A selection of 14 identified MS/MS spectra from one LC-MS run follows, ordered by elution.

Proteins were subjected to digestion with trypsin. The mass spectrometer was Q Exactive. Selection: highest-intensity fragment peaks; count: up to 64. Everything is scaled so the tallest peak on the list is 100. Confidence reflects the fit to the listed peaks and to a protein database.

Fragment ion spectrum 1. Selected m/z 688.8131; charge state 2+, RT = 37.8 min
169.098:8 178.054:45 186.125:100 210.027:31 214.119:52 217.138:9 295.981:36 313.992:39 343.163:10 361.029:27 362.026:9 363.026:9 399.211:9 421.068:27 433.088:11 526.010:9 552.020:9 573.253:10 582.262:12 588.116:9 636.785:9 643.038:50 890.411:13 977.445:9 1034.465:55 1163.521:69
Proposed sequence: NVEGSGGETFHSR
Posterior probability: 90%
Error: -0.0 ppm
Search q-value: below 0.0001
Order not shown by the fragments: N1-V2, G6-F10, H11-R13
Matched peaks:
169.098 8 none
178.054 45 none
186.125 100 a2
210.027 31 none
214.119 52 b2
217.138 9 none
295.981 36 none
313.992 39 none
343.163 10 b3
361.029 27 none
362.026 9 none
363.026 9 none
399.211 9 y3
421.068 27 none
433.088 11 none
526.010 9 none
552.020 9 none
573.253 10 y11-H2O^2+
582.262 12 y11^2+
588.116 9 none
636.785 9 none
643.038 50 none
890.411 13 y8
977.445 9 y9
1034.465 55 y10
1163.521 69 y11

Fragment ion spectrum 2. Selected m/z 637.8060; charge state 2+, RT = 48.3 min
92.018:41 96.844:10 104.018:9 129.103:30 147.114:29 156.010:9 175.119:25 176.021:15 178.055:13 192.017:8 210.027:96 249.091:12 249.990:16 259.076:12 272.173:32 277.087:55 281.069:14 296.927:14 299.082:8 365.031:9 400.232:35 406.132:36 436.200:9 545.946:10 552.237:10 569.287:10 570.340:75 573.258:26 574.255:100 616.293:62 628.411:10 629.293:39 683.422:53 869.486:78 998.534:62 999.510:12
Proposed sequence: M[Oxidation]EEGEIAVQPR
Posterior probability: 99%
Error: +0.2 ppm
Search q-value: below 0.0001
Order not shown by the fragments: M1-E2, G4-E5, A7-V8
Matched peaks:
92.018 41 none
96.844 10 none
104.018 9 none
129.103 30 none
147.114 29 none
156.010 9 none
175.119 25 y1
176.021 15 none
178.055 13 none
192.017 8 none
210.027 96 none
249.091 12 a2
249.990 16 none
259.076 12 b2-H2O
272.173 32 y2
277.087 55 b2
281.069 14 none
296.927 14 none
299.082 8 none
365.031 9 none
400.232 35 y3
406.132 36 b3
436.200 9 none
545.946 10 none
552.237 10 none
569.287 10 none
570.340 75 y5
573.258 26 none
574.255 100 none
616.293 62 none
628.411 10 none
629.293 39 parent-NH3^2+
683.422 53 y6
869.486 78 y8
998.534 62 y9
999.510 12 none

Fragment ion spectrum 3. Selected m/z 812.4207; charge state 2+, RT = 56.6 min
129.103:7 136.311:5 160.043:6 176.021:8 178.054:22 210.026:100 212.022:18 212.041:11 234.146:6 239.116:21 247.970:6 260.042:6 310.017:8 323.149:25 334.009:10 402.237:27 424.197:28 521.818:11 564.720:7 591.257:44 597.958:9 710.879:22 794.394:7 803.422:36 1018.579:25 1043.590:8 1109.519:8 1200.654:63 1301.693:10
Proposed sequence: NAHTPTVTTGELPASK
Posterior probability: 90%
Error: +0.3 ppm
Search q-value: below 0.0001
Order not shown by the fragments: N1-H3, P5-E11, P13-A14, S15-K16
Matched peaks:
129.103 7 y1-H2O
136.311 5 none
160.043 6 none
176.021 8 none
178.054 22 none
210.026 100 none
212.022 18 none
212.041 11 none
234.146 6 y2
239.116 21 none
247.970 6 none
260.042 6 none
310.017 8 none
323.149 25 b3
334.009 10 none
402.237 27 y4
424.197 28 b4
521.818 11 none
564.720 7 none
591.257 44 none
597.958 9 none
710.879 22 y14-H2O^2+
794.394 7 none
803.422 36 parent-H2O^2+
1018.579 25 none
1043.590 8 none
1109.519 8 b11
1200.654 63 y12
1301.693 10 y13

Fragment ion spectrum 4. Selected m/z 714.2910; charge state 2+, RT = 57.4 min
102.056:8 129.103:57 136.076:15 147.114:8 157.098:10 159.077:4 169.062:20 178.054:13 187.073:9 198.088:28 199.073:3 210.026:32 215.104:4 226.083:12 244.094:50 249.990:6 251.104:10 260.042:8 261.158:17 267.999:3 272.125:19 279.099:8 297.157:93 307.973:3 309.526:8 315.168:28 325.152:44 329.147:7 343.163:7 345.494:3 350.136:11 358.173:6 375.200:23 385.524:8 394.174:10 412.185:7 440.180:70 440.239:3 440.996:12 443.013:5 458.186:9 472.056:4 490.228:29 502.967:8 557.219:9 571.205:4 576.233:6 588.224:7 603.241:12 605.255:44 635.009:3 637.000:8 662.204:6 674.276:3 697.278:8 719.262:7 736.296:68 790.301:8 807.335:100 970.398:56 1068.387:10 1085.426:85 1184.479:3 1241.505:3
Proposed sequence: EGGVDYAMDDNNK
Posterior probability: 99%
Error: +0.3 ppm
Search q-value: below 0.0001
Order not shown by the fragments: E1-G2
Matched peaks:
102.056 8 a1
129.103 57 y1-H2O
136.076 15 immonium Y
147.114 8 y1
157.098 10 int. GV
159.077 4 a2
169.062 20 b2-H2O
178.054 13 none
187.073 9 b2
198.088 28 none
199.073 3 none
210.026 32 none
215.104 4 int. VD
226.083 12 b3-H2O
244.094 50 b3
249.990 6 none
251.104 10 int. DY-CO
260.042 8 none
261.158 17 y2
267.999 3 none
272.125 19 int. GVD
279.099 8 int. DY
297.157 93 none
307.973 3 none
309.526 8 none
315.168 28 a4
325.152 44 b4-H2O
329.147 7 int. GGVD
343.163 7 b4
345.494 3 none
350.136 11 int. DYA
358.173 6 y3-NH3
375.200 23 y3
385.524 8 none
394.174 10 none
412.185 7 none
440.180 70 b5-H2O
440.239 3 none
440.996 12 none
443.013 5 none
458.186 9 b5
472.056 4 none
490.228 29 y4
502.967 8 none
557.219 9 none
571.205 4 none
576.233 6 none
588.224 7 y5-NH3
603.241 12 b6-H2O
605.255 44 y5
635.009 3 none
637.000 8 none
662.204 6 none
674.276 3 b7-H2O
697.278 8 none
719.262 7 none
736.296 68 y6
790.301 8 y7-NH3
807.335 100 y7
970.398 56 y8
1068.387 10 none
1085.426 85 y9
1184.479 3 none
1241.505 3 y11

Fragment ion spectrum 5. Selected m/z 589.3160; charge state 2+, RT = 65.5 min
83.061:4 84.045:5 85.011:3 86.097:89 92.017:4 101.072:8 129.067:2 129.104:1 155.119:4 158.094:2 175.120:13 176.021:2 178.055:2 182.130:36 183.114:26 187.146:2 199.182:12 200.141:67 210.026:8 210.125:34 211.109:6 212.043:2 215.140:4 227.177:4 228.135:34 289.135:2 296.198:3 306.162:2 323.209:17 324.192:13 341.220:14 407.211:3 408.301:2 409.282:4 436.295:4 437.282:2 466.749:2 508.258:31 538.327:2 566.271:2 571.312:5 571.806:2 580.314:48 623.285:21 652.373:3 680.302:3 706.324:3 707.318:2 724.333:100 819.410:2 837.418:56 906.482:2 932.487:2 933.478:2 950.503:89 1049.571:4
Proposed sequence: QVLITDTTMR
Posterior probability: 99%
Error: +0.2 ppm
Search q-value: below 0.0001
Order not shown by the fragments: none
Matched peaks:
83.061 4 none
84.045 5 immonium Q-NH3
85.011 3 none
86.097 89 immonium L/I
92.017 4 none
101.072 8 a1
129.067 2 none
129.104 1 none
155.119 4 none
158.094 2 y1-NH3
175.120 13 y1
176.021 2 none
178.055 2 none
182.130 36 none
183.114 26 none
187.146 2 int. IT-CO
199.182 12 int. LI-CO
200.141 67 a2
210.026 8 none
210.125 34 b2-H2O
211.109 6 b2-NH3
212.043 2 none
215.140 4 int. IT
227.177 4 int. LI
228.135 34 b2
289.135 2 y2-NH3
296.198 3 none
306.162 2 y2
323.209 17 b3-H2O
324.192 13 b3-NH3
341.220 14 b3
407.211 3 y3
408.301 2 none
409.282 4 none
436.295 4 b4-H2O
437.282 2 b4-NH3
466.749 2 y8-H2O^2+
508.258 31 y4
538.327 2 b5-NH3
566.271 2 none
571.312 5 none
571.806 2 none
580.314 48 parent-H2O^2+
623.285 21 y5
652.373 3 b6-H2O
680.302 3 none
706.324 3 y6-H2O
707.318 2 none
724.333 100 y6
819.410 2 y7-H2O
837.418 56 y7
906.482 2 none
932.487 2 y8-H2O
933.478 2 y8-NH3
950.503 89 y8
1049.571 4 y9

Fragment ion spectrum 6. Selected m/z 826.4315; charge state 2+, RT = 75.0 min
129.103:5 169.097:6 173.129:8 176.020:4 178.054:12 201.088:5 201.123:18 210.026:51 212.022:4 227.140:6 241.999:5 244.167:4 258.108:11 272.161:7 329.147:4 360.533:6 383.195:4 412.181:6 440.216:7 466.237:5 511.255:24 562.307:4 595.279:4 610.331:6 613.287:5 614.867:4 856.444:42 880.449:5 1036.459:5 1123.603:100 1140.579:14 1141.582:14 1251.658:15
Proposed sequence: TVAEGAPAVPADDLTPK
Posterior probability: 90%
Error: +1.2 ppm
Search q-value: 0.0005
Order not shown by the fragments: T1-V2, G5-A6, P7-V9, P10-T15, P16-K17
Matched peaks:
129.103 5 y1-H2O
169.097 6 int. AP
173.129 8 a2
176.020 4 none
178.054 12 none
201.088 5 int. AE
201.123 18 b2
210.026 51 none
212.022 4 none
227.140 6 y2-NH3
241.999 5 none
244.167 4 y2
258.108 11 int. AEG
272.161 7 b3
329.147 4 int. AEGA
360.533 6 none
383.195 4 b4-H2O
412.181 6 none
440.216 7 b5-H2O
466.237 5 none
511.255 24 b6-H2O
562.307 4 y11^2+
595.279 4 none
610.331 6 none
613.287 5 int. PADDLT
614.867 4 none
856.444 42 y8
880.449 5 none
1036.459 5 none
1123.603 100 y11
1140.579 14 none
1141.582 14 none
1251.658 15 y13

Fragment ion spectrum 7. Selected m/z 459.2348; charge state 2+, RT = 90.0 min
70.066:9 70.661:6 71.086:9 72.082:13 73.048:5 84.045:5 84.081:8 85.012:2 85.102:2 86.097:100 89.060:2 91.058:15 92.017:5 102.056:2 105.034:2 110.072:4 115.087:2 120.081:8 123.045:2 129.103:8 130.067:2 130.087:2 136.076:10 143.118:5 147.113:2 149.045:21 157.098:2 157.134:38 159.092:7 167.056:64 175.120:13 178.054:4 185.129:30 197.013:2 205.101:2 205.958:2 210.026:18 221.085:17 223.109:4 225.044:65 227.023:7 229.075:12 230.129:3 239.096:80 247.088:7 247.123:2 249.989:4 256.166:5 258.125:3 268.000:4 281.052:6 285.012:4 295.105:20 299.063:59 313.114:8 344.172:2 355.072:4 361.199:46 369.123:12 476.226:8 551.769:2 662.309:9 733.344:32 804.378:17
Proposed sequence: LAAWDWR
Posterior probability: 99%
Error: -0.5 ppm
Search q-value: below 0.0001
Order not shown by the fragments: none
Matched peaks:
70.066 9 none
70.661 6 none
71.086 9 none
72.082 13 none
73.048 5 none
84.045 5 none
84.081 8 none
85.012 2 none
85.102 2 none
86.097 100 immonium L/I
89.060 2 none
91.058 15 none
92.017 5 none
102.056 2 none
105.034 2 none
110.072 4 none
115.087 2 none
120.081 8 none
123.045 2 none
129.103 8 none
130.067 2 none
130.087 2 none
136.076 10 none
143.118 5 none
147.113 2 none
149.045 21 none
157.098 2 none
157.134 38 a2
159.092 7 immonium W
167.056 64 none
175.120 13 y1
178.054 4 none
185.129 30 b2
197.013 2 none
205.101 2 none
205.958 2 none
210.026 18 none
221.085 17 none
223.109 4 none
225.044 65 none
227.023 7 none
229.075 12 none
230.129 3 none
239.096 80 none
247.088 7 none
247.123 2 none
249.989 4 none
256.166 5 b3
258.125 3 none
268.000 4 none
281.052 6 none
285.012 4 none
295.105 20 none
299.063 59 none
313.114 8 none
344.172 2 y2-NH3
355.072 4 none
361.199 46 y2
369.123 12 none
476.226 8 y3
551.769 2 none
662.309 9 y4
733.344 32 y5
804.378 17 y6

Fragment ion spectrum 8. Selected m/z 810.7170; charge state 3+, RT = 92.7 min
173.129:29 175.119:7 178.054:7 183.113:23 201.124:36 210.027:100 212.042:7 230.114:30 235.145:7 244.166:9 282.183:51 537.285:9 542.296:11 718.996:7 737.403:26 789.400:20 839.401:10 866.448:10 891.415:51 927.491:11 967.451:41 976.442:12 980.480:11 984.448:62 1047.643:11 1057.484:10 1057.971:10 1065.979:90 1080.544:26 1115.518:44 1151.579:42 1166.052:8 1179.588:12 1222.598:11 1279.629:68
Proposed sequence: VTVYWTDRDGQENESLAQYR
Posterior probability: 99%
Error: +1.8 ppm
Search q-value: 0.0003
Order not shown by the fragments: T6-E12, S15-L16, A17-Y19
Matched peaks:
173.129 29 a2
175.119 7 y1
178.054 7 none
183.113 23 b2-H2O
201.124 36 b2
210.027 100 none
212.042 7 none
230.114 30 none
235.145 7 none
244.166 9 none
282.183 51 b3-H2O
537.285 9 y4
542.296 11 none
718.996 7 none
737.403 26 y6
789.400 20 none
839.401 10 none
866.448 10 y7
891.415 51 y15^2+
927.491 11 none
967.451 41 none
976.442 12 none
980.480 11 y8
984.448 62 y16^2+
1047.643 11 none
1057.484 10 y17-NH3^2+
1057.971 10 none
1065.979 90 y17^2+
1080.544 26 none
1115.518 44 y18^2+
1151.579 42 none
1166.052 8 y19^2+
1179.588 12 none
1222.598 11 none
1279.629 68 none

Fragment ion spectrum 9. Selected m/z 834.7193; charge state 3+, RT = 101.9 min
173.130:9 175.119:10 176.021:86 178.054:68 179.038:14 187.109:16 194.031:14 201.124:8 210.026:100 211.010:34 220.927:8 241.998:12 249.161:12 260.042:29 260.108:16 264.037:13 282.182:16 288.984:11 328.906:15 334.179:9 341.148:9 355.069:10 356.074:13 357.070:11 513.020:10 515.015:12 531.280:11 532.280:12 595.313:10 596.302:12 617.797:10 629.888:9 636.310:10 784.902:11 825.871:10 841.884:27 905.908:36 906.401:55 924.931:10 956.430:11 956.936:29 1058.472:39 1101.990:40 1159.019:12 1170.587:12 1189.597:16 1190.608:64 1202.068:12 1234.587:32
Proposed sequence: VSLSGFTGAFDGEPM[Oxidation]KQSDLEDR
Posterior probability: 90%
Error: -0.8 ppm
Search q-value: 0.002
Order not shown by the fragments: G5-F6, G8-A9, F10-E13, P14-D19, L20-D22
Matched peaks:
173.130 9 none
175.119 10 y1
176.021 86 none
178.054 68 none
179.038 14 none
187.109 16 b2
194.031 14 none
201.124 8 none
210.026 100 none
211.010 34 none
220.927 8 none
241.998 12 none
249.161 12 none
260.042 29 none
260.108 16 none
264.037 13 none
282.182 16 b3-H2O
288.984 11 none
328.906 15 none
334.179 9 none
341.148 9 none
355.069 10 none
356.074 13 none
357.070 11 none
513.020 10 none
515.015 12 none
531.280 11 none
532.280 12 y4
595.313 10 none
596.302 12 none
617.797 10 y10^2+
629.888 9 none
636.310 10 none
784.902 11 none
825.871 10 none
841.884 27 y14^2+
905.908 36 y16^2+
906.401 55 none
924.931 10 none
956.430 11 y17^2+
956.936 29 none
1058.472 39 y19^2+
1101.990 40 y20^2+
1159.019 12 none
1170.587 12 y10-CH4SO
1189.597 16 none
1190.608 64 none
1202.068 12 y22^2+
1234.587 32 y10

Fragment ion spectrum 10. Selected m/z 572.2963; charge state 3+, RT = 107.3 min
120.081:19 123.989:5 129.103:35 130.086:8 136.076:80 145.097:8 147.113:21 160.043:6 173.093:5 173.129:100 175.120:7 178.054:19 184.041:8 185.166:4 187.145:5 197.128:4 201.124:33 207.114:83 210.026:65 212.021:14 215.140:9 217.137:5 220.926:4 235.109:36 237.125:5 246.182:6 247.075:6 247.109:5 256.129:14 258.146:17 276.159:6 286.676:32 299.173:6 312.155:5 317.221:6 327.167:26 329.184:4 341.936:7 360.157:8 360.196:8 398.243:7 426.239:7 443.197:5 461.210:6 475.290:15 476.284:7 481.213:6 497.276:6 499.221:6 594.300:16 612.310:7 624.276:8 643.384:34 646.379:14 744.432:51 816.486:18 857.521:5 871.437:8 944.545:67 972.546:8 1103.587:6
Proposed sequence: AYYTLMDITAPSAAVK
Posterior probability: 99%
Error: +1.3 ppm
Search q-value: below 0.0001
Order not shown by the fragments: A1-Y2, Y3-T4, S12-A13
Matched peaks:
120.081 19 none
123.989 5 none
129.103 35 y1-H2O
130.086 8 y1-NH3
136.076 80 immonium Y
145.097 8 int. TA-CO
147.113 21 y1
160.043 6 none
173.093 5 int. TA
173.129 100 none
175.120 7 none
178.054 19 none
184.041 8 none
185.166 4 none
187.145 5 int. TL-CO
197.128 4 int. TL-H2O
201.124 33 none
207.114 83 a2
210.026 65 none
212.021 14 none
215.140 9 int. TL
217.137 5 none
220.926 4 none
235.109 36 b2
237.125 5 none
246.182 6 y2
247.075 6 int. MD
247.109 5 none
256.129 14 int. APS
258.146 17 none
276.159 6 none
286.676 32 y6^2+
299.173 6 none
312.155 5 none
317.221 6 y3
327.167 26 int. APSA
329.184 4 none
341.936 7 none
360.157 8 none
360.196 8 none
398.243 7 none
426.239 7 int. PSAAV
443.197 5 none
461.210 6 int. TLMD
475.290 15 y5
476.284 7 none
481.213 6 b4-H2O
497.276 6 none
499.221 6 b4
594.300 16 b5-H2O
612.310 7 b5
624.276 8 none
643.384 34 y7
646.379 14 none
744.432 51 y8
816.486 18 none
857.521 5 y9
871.437 8 none
944.545 67 none
972.546 8 y10
1103.587 6 y11
Apparently also in the isolation window: TVGAGIVASIKE, charge 2, m/z 572.83; its peaks: b2 201.124, b3 258.146, y2 276.159, b4 329.184, y6 646.379, y8 816.486, y10 944.545

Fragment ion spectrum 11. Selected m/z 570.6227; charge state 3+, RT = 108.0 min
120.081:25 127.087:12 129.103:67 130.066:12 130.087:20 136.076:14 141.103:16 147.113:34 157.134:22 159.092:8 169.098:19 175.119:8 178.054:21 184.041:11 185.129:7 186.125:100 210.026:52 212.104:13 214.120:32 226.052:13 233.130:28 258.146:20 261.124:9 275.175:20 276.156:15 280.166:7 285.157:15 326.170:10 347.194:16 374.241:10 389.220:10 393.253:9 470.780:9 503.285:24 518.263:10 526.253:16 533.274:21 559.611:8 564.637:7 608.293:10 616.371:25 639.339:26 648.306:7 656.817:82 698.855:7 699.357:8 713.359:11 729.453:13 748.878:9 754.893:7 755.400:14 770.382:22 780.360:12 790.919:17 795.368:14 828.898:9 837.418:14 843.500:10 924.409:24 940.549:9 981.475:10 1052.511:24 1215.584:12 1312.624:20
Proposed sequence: NVALPYKEFDWAEK
Posterior probability: 99%
Error: +0.1 ppm
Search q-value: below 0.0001
Order not shown by the fragments: N1-V2
Matched peaks:
120.081 25 immonium F
127.087 12 none
129.103 67 y1-H2O
130.066 12 none
130.087 20 y1-NH3
136.076 14 immonium Y
141.103 16 none
147.113 34 y1
157.134 22 int. AL-CO
159.092 8 immonium W
169.098 19 none
175.119 8 none
178.054 21 none
184.041 11 none
185.129 7 int. AL
186.125 100 a2
210.026 52 none
212.104 13 none
214.120 32 b2
226.052 13 none
233.130 28 int. PY-CO
258.146 20 y2-H2O
261.124 9 int. PY
275.175 20 none
276.156 15 y2
280.166 7 none
285.157 15 b3
326.170 10 none
347.194 16 y3
374.241 10 none
389.220 10 int. PYK
393.253 9 none
470.780 9 none
503.285 24 none
518.263 10 int. PYKE
526.253 16 none
533.274 21 y4
559.611 8 none
564.637 7 none
608.293 10 y9^2+
616.371 25 none
639.339 26 none
648.306 7 y5
656.817 82 y10^2+
698.855 7 none
699.357 8 none
713.359 11 y11^2+
729.453 13 none
748.878 9 y12^2+
754.893 7 none
755.400 14 none
770.382 22 none
780.360 12 int. PYKEFD
790.919 17 none
795.368 14 y6
828.898 9 none
837.418 14 none
843.500 10 none
924.409 24 y7
940.549 9 none
981.475 10 none
1052.511 24 y8
1215.584 12 y9
1312.624 20 y10
Apparently also in the isolation window: IPEVAEMPNLIEVQK, charge 3, m/z 570.64; its peaks: y2 275.175, y3 374.241, y4 503.285, y5 616.371, b6 639.339, y6 729.453, b7 770.382, y7 843.500, y8 940.549, b9 981.475

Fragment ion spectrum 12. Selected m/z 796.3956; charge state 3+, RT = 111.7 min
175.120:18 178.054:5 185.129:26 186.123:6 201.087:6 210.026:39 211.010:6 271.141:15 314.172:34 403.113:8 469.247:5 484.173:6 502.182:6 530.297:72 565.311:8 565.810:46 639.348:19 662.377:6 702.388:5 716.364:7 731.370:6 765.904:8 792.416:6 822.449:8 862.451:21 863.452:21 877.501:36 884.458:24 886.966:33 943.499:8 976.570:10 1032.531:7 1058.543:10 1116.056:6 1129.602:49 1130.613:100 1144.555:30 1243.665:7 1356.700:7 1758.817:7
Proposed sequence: VGDDDIEIVYRDLPAADPAQSK
Posterior probability: 90%
Error: -0.1 ppm
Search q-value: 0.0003
Order not shown by the fragments: V9-L13, P14-A15, A16-D17, P18-K22
Matched peaks:
175.120 18 none
178.054 5 none
185.129 26 none
186.123 6 none
201.087 6 none
210.026 39 none
211.010 6 none
271.141 15 none
314.172 34 none
403.113 8 int. GDDD
469.247 5 none
484.173 6 b5-H2O
502.182 6 b5
530.297 72 y5
565.311 8 none
565.810 46 none
639.348 19 none
662.377 6 none
702.388 5 none
716.364 7 y7
731.370 6 none
765.904 8 y14^2+
792.416 6 none
822.449 8 y15^2+
862.451 21 none
863.452 21 none
877.501 36 none
884.458 24 y9
886.966 33 y16^2+
943.499 8 y17^2+
976.570 10 none
1032.531 7 none
1058.543 10 y19^2+
1116.056 6 y20^2+
1129.602 49 none
1130.613 100 none
1144.555 30 y21^2+
1243.665 7 none
1356.700 7 none
1758.817 7 none

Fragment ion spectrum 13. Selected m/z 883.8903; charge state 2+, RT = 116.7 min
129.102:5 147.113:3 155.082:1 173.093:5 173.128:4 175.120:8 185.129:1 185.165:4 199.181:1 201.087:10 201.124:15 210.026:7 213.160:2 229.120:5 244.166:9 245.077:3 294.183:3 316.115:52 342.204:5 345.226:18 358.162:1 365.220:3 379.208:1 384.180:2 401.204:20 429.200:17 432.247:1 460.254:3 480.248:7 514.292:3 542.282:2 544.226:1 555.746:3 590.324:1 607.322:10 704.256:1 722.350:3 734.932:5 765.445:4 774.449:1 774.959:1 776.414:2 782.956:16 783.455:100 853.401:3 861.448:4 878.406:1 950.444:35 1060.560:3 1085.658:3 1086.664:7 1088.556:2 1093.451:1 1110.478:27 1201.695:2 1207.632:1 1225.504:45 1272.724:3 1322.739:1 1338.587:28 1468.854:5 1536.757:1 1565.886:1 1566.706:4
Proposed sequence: AEDIIDC[Carbamidomethyl]PMDFDGLR
Posterior probability: 99%
Error: +0.5 ppm
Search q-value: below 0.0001
Order not shown by the fragments: A1-E2, P8-M9, G13-L14
Matched peaks:
129.102 5 none
147.113 3 none
155.082 1 none
173.093 5 a2
173.128 4 none
175.120 8 y1
185.129 1 none
185.165 4 none
199.181 1 none
201.087 10 b2
201.124 15 int. DI-CO
210.026 7 none
213.160 2 none
229.120 5 int. DI
244.166 9 none
245.077 3 int. ED
294.183 3 none
316.115 52 b3
342.204 5 int. DII
345.226 18 y3
358.162 1 int. EDI
365.220 3 none
379.208 1 none
384.180 2 none
401.204 20 a4
429.200 17 b4
432.247 1 none
460.254 3 y4
480.248 7 none
514.292 3 a5
542.282 2 b5
544.226 1 none
555.746 3 y9^2+
590.324 1 none
607.322 10 y5
704.256 1 none
722.350 3 y6
734.932 5 none
765.445 4 none
774.449 1 none
774.959 1 none
776.414 2 none
782.956 16 none
783.455 100 none
853.401 3 none
861.448 4 none
878.406 1 none
950.444 35 y8
1060.560 3 none
1085.658 3 none
1086.664 7 none
1088.556 2 none
1093.451 1 y9-NH3
1110.478 27 y9
1201.695 2 none
1207.632 1 none
1225.504 45 y10
1272.724 3 none
1322.739 1 none
1338.587 28 y11
1468.854 5 none
1536.757 1 none
1565.886 1 none
1566.706 4 y13

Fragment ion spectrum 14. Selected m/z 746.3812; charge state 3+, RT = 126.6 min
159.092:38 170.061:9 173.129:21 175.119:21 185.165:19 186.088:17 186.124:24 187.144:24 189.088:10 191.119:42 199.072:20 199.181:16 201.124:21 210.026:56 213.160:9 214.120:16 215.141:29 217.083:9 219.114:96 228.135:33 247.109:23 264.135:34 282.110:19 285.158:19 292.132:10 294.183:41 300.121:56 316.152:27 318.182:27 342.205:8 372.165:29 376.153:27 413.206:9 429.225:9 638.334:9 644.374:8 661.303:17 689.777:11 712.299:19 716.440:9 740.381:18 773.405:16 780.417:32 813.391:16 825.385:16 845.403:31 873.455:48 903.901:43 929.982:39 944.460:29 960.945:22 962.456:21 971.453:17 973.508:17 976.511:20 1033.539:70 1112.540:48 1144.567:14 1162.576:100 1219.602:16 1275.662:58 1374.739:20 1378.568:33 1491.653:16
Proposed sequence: QYTVWGQVIEGMENVDKIK
Posterior probability: 99%
Error: +0.9 ppm
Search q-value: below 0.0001
Order not shown by the fragments: Q1-Y2, T3-V4, G6-Q7, M12-E13, N14-K19
Matched peaks:
159.092 38 immonium W
170.061 9 none
173.129 21 none
175.119 21 none
185.165 19 none
186.088 17 none
186.124 24 none
187.144 24 none
189.088 10 none
191.119 42 none
199.072 20 none
199.181 16 none
201.124 21 none
210.026 56 none
213.160 9 none
214.120 16 none
215.141 29 none
217.083 9 none
219.114 96 none
228.135 33 none
247.109 23 none
264.135 34 a2
282.110 19 none
285.158 19 int. GQV
292.132 10 b2
294.183 41 none
300.121 56 none
316.152 27 none
318.182 27 none
342.205 8 int. VIE
372.165 29 int. WGQ
376.153 27 b3-NH3
413.206 9 none
429.225 9 none
638.334 9 y11^2+
644.374 8 none
661.303 17 b5-NH3
689.777 11 none
712.299 19 none
716.440 9 y6
740.381 18 parent-H2O^3+
773.405 16 none
780.417 32 y14^2+
813.391 16 none
825.385 16 none
845.403 31 b7-H2O
873.455 48 y15^2+
903.901 43 none
929.982 39 none
944.460 29 b8-H2O
960.945 22 none
962.456 21 b8
971.453 17 none
973.508 17 y17^2+
976.511 20 y8
1033.539 70 y9
1112.540 48 none
1144.567 14 y10-H2O
1162.576 100 y10
1219.602 16 none
1275.662 58 y11
1374.739 20 y12
1378.568 33 none
1491.653 16 none